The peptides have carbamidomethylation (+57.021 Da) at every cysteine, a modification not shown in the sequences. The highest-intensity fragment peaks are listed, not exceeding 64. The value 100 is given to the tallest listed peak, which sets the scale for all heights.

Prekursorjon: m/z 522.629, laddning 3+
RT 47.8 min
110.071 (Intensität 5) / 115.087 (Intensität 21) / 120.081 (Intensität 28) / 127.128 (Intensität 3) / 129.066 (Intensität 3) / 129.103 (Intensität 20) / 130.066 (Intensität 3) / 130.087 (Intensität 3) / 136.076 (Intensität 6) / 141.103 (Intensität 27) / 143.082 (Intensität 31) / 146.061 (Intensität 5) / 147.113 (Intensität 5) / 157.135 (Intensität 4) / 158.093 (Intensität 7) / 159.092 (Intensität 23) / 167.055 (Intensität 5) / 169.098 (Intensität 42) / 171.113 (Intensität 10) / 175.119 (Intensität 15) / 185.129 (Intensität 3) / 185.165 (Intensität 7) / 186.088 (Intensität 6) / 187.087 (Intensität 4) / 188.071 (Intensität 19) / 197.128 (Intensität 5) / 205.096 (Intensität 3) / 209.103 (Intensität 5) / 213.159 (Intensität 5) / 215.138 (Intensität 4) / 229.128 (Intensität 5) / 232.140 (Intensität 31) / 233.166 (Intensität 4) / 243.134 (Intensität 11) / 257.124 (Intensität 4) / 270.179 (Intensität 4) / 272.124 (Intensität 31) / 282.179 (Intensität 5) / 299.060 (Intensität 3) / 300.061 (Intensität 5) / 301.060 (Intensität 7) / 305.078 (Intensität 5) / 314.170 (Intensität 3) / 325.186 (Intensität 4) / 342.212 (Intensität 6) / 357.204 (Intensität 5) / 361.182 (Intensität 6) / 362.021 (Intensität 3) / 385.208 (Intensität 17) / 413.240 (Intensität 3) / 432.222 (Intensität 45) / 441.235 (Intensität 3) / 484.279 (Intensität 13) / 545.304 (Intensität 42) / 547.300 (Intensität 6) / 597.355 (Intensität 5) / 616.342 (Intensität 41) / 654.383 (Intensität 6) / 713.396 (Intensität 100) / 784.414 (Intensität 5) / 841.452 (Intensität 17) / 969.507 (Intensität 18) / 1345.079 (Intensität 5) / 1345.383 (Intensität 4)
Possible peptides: {"AAELVLGAGAPAIAEGR": 0.99}
Mods: none | Monoisotopic mass: 1564.8573 Da | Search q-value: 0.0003 | Protein: Aspartate aminotransferase (SMACR_01203, A0A8S8ZXZ0) | Precursor neutral mass: 1564.865 Da | Order taken from the database: G9-A10
Fragment matches: y1 (175.119), y2 (232.140), y3 (361.182), y4 (432.222), y5 (545.304), y6 (616.342), y7 (713.396), y7++ (357.204), y9 (841.452), y11 (969.507), b2 (143.082), b3 (272.124), b4 (385.208), b5 (484.279), b6 (597.355), b7 (654.383), y1-NH3 (158.093), a2 (115.087), internal GA (129.066), internal AP-CO (141.103), internal AI-CO (157.135), internal AP (169.098), internal LG (171.113), internal AI (185.129), internal LV-CO (185.165), internal GAG (186.088), internal LV (213.159), internal EL-CO (215.138), internal EL (243.134), internal GAGA (257.124), internal PAI (282.179), internal AEL (314.170), internal AELV (413.240)

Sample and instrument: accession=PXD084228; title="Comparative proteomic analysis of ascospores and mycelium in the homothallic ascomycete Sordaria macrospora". The sample derives from Sordaria macrospora. Conditions of this sample: genotype: wild type; medium: SWG medium. The peptides result from digestion with trypsin. Instrument = Q Exactive HF; fragmentation = HCD.